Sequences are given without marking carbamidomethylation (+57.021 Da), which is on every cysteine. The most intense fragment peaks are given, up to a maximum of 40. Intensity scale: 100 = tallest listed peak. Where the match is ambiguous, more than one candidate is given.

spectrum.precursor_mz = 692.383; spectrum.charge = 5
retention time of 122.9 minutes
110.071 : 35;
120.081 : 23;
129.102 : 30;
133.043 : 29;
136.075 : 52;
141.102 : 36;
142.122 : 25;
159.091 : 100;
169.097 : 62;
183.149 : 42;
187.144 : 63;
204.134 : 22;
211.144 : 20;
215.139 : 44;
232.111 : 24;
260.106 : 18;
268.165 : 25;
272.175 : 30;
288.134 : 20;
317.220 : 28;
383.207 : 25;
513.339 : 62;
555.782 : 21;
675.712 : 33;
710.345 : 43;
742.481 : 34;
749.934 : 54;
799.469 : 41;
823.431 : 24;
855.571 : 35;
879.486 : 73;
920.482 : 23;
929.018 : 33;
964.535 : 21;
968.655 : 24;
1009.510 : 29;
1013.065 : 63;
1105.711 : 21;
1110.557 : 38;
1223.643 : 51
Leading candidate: ITWLAESTHALPIPAVCVTYEHLITKPVLGK
Assignment confidence: 99%
Molecular formula: C161H257N39O43S
Monoisotopic mass: 3456.8843 Da
Explained intensity: 87%
Bonds covered: 16 of 30
Species: Mus musculus
Measured neutral mass: 3456.879 Da
Explained peaks: y2 +GK (204.134), y3 +L (317.220), y5 +PV (513.339), y7 +TK (742.481), y8 +I (855.571), y9 +L (968.655), y10 +H (1105.711), y13++ +TYE (749.934), y14++ +V (799.469), y15++ +C (879.486), y16++ +V (929.018), y17++ +A (964.535), y18++ +P (1013.065), y18+++ (675.712), b2 +IT (215.139), b10 (1110.557), b10++ (555.782), b11 +L (1223.643), y1-H2O (129.102), b3-H2O (383.207), a2 (187.144), PA-CO internal (141.102), PA internal (169.097), LP-CO internal (183.149), LP internal (211.144), VC-CO internal (232.111), VC internal (260.106), PAV internal (268.165), TW internal (288.134), imm H (110.071), imm C(cam) (133.043), imm Y (136.075), imm W (159.091)

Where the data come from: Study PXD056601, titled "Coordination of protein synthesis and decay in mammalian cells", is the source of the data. The sample derives from Mus musculus. FASP digestion (TCEP reduction, iodoacetamide alkylation, trypsin/LysC), C18 StageTip desalting; nanoLC on 50 cm C18 column, 150 min gradient, Orbitrap Exploris 480, data-dependent HCD acquisition, label-free quantification. Protein cleavage by trypsin. Tandem mass spectra were obtained on Orbitrap Exploris 480 by means of HCD fragmentation.